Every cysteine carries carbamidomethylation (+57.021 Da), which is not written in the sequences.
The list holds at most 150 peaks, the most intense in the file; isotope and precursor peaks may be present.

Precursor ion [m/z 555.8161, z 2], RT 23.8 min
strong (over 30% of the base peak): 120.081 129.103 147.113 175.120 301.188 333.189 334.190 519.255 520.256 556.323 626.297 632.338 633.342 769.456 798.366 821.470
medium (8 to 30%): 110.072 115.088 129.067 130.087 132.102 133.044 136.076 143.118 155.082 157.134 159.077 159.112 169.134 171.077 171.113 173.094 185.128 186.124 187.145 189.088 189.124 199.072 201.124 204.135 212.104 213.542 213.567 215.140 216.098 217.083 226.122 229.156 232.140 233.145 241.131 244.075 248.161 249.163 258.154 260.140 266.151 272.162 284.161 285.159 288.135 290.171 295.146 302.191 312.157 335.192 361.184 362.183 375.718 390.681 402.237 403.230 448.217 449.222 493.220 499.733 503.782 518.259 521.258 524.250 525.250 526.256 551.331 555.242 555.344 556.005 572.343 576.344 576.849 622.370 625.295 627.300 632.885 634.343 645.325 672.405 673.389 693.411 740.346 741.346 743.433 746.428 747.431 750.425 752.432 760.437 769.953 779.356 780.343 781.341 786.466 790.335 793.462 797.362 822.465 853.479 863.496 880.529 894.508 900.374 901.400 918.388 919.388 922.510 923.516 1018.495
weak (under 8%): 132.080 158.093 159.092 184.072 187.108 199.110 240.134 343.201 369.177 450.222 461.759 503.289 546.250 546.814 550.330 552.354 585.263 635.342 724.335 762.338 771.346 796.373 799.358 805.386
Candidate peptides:
1. TRPPVAAGATGL 90%
Mods: none; Calculated monoisotopic mass: 1109.6193 Da; Matched intensity: 11%; Bond coverage: 8 of 11; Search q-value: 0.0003; Protein: Medium-chain specific acyl-CoA dehydrogenase, mitochondrial (acadm, A2CG95); Location: 285-296; Order not fixed by the main ion series: T1-R2, P3-V5
Peak assignments:
* 821.470 = b9
* 189.124 = y2
* 750.425 = b8
* 375.718 = b8^2
* 290.171 = y3
* 922.510 = b10
* 402.237 = b9-H2O^2
* 132.102 = y1
* 853.479 = y10
* 171.113 = y2-H2O
* 622.370 = b6
* 693.411 = b7
* 258.154 = b2
* 923.516 = b10+i
* 241.131 = b2-NH3
* 272.162 = y3-H2O
* 551.331 = b5
* 461.759 = b10^2
* 546.814 = p-H2O^2
* 343.201 = y4-H2O

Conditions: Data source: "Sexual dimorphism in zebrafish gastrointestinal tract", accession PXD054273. organism=Danio rerio. Recorded for this sample: material: gastrointestinal tract. Proteolysis: trypsin. How were the spectra acquired? On Q Exactive HF, using HCD.